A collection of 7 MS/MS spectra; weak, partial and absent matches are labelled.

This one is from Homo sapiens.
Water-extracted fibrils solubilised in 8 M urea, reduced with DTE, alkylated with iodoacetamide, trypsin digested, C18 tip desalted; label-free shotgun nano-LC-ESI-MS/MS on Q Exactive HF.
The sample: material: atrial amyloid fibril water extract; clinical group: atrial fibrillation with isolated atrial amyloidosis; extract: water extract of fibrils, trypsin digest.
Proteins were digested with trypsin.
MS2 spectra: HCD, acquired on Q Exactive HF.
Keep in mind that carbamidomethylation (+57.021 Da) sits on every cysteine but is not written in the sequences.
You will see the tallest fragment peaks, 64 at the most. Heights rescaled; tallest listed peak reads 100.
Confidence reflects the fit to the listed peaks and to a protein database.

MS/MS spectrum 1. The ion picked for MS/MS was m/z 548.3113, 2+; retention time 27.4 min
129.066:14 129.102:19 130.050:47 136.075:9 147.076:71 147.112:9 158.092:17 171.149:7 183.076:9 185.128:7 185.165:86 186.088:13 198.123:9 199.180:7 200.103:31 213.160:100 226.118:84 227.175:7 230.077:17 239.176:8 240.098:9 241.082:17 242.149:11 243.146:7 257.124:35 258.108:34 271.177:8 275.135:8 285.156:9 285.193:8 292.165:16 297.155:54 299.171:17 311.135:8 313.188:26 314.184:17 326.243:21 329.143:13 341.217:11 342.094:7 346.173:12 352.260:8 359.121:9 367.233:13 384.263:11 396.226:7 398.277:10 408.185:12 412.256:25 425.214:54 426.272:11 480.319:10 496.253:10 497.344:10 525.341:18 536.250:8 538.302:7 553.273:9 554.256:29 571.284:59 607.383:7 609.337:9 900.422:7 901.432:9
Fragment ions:
| m/z | ion |
|---|---|
| 147.076 | y1 |
| 275.135 | y2 |
| 346.173 | y3 |
| 571.284 | y5 |
| 213.160 | b2 |
| 326.243 | b3 |
| 525.341 | b6 |
| 129.066 | y1-18 |
| 130.050 | y1-17 |
| 257.124 | y2-18 |
| 258.108 | y2-17 |
| 329.143 | y3-17 |
| 554.256 | y5-17 |
| 185.165 | a2 |
| 497.344 | a6 |
| 200.103 | internal-AGA |
| 226.118 | internal-GAP |
| 242.149 | internal-LAG |
| 297.155 | internal-APQ |
| 313.188 | internal-LAGA |
| 425.214 | internal-PQAQ |
Best candidate: VLLAGAPQAQQ
Chance of being right: 99%
Could also be: -
Error: -0.3 ppm | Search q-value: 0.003 | Peptide ends: one end was not made by the enzyme

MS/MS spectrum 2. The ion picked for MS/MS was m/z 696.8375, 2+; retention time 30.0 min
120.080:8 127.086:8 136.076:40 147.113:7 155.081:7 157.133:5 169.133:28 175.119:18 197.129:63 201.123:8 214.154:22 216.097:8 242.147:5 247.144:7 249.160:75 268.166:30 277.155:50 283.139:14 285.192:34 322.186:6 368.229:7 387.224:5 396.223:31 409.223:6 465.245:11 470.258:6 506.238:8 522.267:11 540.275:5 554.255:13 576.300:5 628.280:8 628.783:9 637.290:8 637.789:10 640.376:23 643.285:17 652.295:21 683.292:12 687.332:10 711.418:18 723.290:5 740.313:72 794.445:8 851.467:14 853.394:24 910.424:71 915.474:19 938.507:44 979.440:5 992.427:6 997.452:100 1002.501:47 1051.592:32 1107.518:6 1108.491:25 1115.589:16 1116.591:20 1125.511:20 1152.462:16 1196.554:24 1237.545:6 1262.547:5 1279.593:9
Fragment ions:
| m/z | ion |
|---|---|
| 175.119 | y1 |
| 322.186 | y2 |
| 409.223 | y3 |
| 683.292 | y5 |
| 740.313 | y6 |
| 853.394 | y7 |
| 910.424 | y8 |
| 997.452 | y9 |
| 1125.511 | y10 |
| 1196.554 | y11 |
| 197.129 | b2 |
| 268.166 | b3 |
| 396.223 | b4 |
| 540.275 | b6 |
| 506.238 | y4-17 |
| 723.290 | y6-17 |
| 979.440 | y9-18 |
| 1108.491 | y10-17 |
| 554.255 | y10-18^2 |
| 465.245 | b5-18 |
| 522.267 | b6-18 |
| 169.133 | a2 |
| 368.229 | a4 |
| 216.097 | internal-QS |
| 120.080 | imm F |
Best candidate: (+26.02)-IGAQSGLGCNSFR
Chance of being right: 80%
Could also be: -

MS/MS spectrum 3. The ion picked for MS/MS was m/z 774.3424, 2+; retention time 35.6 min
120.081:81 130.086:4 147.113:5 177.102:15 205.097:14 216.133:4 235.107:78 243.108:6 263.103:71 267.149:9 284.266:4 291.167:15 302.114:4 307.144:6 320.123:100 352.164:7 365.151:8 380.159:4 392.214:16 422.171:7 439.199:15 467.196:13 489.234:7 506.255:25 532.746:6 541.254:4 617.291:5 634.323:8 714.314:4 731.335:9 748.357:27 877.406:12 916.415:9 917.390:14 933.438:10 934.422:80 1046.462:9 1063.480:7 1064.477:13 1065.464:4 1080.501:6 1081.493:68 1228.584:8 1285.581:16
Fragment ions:
| m/z | ion |
|---|---|
| 147.113 | y1 |
| 291.167 | y3 |
| 392.214 | y4 |
| 506.255 | y5 |
| 634.323 | y6 |
| 748.357 | y7 |
| 877.406 | y8 |
| 439.199 | y8^2 |
| 934.422 | y9 |
| 1081.493 | y10 |
| 541.254 | y10^2 |
| 1285.581 | y12 |
| 263.103 | b2 |
| 320.123 | b3 |
| 467.196 | b4 |
| 130.086 | y1-17 |
| 216.133 | y2-18 |
| 489.234 | y5-17 |
| 617.291 | y6-17 |
| 731.335 | y7-17 |
| 916.415 | y9-18 |
| 917.390 | y9-17 |
| 1063.480 | y10-18 |
| 1064.477 | y10-17 |
| 302.114 | b3-18 |
| 235.107 | a2 |
| 177.102 | internal-FG-28 |
| 205.097 | internal-FG |
| 243.108 | internal-NQ |
| 352.164 | internal-FGF |
| 120.081 | imm F |
Best candidate: DFGFFGQ(+0.98)NQNTGSK
Chance of being right: 95%
Could also be: -
Error: +0.9 ppm

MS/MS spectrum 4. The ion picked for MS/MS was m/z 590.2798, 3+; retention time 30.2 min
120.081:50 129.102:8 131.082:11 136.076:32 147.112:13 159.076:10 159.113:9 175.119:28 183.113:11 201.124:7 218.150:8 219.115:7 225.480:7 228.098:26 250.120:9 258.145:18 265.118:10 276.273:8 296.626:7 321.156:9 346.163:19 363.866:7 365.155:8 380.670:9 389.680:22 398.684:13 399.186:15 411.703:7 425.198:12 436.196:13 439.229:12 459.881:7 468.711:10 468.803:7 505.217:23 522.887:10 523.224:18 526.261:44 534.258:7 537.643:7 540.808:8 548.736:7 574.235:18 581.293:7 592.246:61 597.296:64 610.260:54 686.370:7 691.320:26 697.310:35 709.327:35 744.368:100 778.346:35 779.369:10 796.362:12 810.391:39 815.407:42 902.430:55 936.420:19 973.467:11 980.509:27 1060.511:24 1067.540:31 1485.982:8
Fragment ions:
| m/z | ion |
|---|---|
| 175.119 | y1 |
| 439.229 | y3 |
| 526.261 | y4 |
| 597.296 | y5 |
| 744.368 | y6 |
| 815.407 | y7 |
| 902.430 | y8 |
| 973.467 | y9 |
| 1060.511 | y10 |
| 365.155 | b4 |
| 436.196 | b5 |
| 523.224 | b6 |
| 610.260 | b7 |
| 709.327 | b8 |
| 796.362 | b9 |
| 398.684 | b9^2 |
| 321.156 | y2-17 |
| 505.217 | b6-18 |
| 592.246 | b7-18 |
| 296.626 | b7-18^2 |
| 691.320 | b8-18 |
| 346.163 | b8-18^2 |
| 778.346 | b9-18 |
| 389.680 | b9-18^2 |
| 425.198 | b10-18^2 |
| 936.420 | b11-18 |
| 468.711 | b11-18^2 |
| 131.082 | internal-SA-28 |
| 159.076 | internal-SA |
| 219.115 | internal-AF |
| 258.145 | internal-VSA |
| 265.118 | internal-TY |
| 120.081 | imm F |
| 136.076 | imm Y |
Best candidate: (+26.02)-HGGSASSVSASAFASTYR
Chance of being right: 75%
Could also be: -

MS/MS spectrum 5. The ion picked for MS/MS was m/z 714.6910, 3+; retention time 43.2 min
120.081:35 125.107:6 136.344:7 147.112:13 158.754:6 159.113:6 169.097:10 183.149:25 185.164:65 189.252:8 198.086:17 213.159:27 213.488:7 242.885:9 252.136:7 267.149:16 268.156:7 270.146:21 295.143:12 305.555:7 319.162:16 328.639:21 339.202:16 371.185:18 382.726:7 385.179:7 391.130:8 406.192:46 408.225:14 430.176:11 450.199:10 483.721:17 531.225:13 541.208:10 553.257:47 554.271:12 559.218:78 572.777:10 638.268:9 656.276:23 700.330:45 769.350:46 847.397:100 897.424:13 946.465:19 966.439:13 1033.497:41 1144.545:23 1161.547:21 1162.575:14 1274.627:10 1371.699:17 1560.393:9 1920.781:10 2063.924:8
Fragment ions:
| m/z | ion |
|---|---|
| 147.112 | y1 |
| 319.162 | y3 |
| 406.192 | y4 |
| 553.257 | y5 |
| 700.330 | y6 |
| 847.397 | y7 |
| 946.465 | y8 |
| 1033.497 | y9 |
| 1161.547 | y10 |
| 1274.627 | y11 |
| 1371.699 | y12 |
| 213.159 | b2 |
| 185.164 | a2 |
| 169.097 | internal-PA |
| 267.149 | internal-FF-28 |
| 270.146 | internal-PAT |
| 295.143 | internal-FF |
| 339.202 | internal-PIQ |
| 391.130 | internal-TCE |
| 430.176 | internal-PATC |
| 559.218 | internal-PATCE |
| 120.081 | imm F |
Best candidate: LVPATCEPIQSVFFFSGDK
Chance of being right: 99%
Could also be: -
Error: +0.4 ppm | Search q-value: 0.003 | Peptide ends: one end was not made by the enzyme

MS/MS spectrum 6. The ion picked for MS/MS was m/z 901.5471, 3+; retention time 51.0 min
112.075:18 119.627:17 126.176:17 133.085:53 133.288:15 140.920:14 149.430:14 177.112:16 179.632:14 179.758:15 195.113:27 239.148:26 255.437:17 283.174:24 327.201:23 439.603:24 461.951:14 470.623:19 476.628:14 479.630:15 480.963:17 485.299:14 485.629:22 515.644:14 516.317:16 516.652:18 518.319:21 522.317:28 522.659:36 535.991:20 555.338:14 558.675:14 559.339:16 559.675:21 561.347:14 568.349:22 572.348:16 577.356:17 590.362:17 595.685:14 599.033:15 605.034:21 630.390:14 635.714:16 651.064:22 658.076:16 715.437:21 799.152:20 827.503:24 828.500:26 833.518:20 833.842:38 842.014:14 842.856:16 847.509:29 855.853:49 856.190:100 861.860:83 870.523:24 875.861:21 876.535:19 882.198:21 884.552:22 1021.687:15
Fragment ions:
| m/z | ion |
|---|---|
| 847.509 | y8 |
Best candidate: VFLLLLCALLGIVVCAVVGAVVFQK isolated at M+1
Chance of being right: 60%
Could also be: QAAKLSKPTLENLTPVVLRPEIRK isolated at M+1, 15%

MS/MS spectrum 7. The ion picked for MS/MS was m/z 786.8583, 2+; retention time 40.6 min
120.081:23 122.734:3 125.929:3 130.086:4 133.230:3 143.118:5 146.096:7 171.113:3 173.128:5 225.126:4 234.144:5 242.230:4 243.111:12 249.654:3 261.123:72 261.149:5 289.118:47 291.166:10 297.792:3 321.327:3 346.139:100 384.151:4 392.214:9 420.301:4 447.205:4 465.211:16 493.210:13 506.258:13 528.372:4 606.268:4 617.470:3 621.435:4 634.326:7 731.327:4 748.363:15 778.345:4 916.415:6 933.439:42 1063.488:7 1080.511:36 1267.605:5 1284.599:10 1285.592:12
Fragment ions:
| m/z | ion |
|---|---|
| 234.144 | y2 |
| 291.166 | y3 |
| 392.214 | y4 |
| 506.258 | y5 |
| 748.363 | y7 |
| 933.439 | y9 |
| 1080.511 | y10 |
| 1284.599 | y12 |
| 289.118 | b2 |
| 346.139 | b3 |
| 493.210 | b4 |
| 130.086 | y1-17 |
| 731.327 | y7-17 |
| 916.415 | y9-17 |
| 1063.488 | y10-17 |
| 261.123 | a2 |
| 465.211 | a4 |
| 778.345 | parent-17^2 |
| 243.111 | internal-QN |
| 120.081 | imm F |
| 1285.592 | y12 isotope |
Best candidate: (+26.02)-DFGFFGQNQNTGSK
Chance of being right: 90%
Could also be: -
Error: +1.0 ppm | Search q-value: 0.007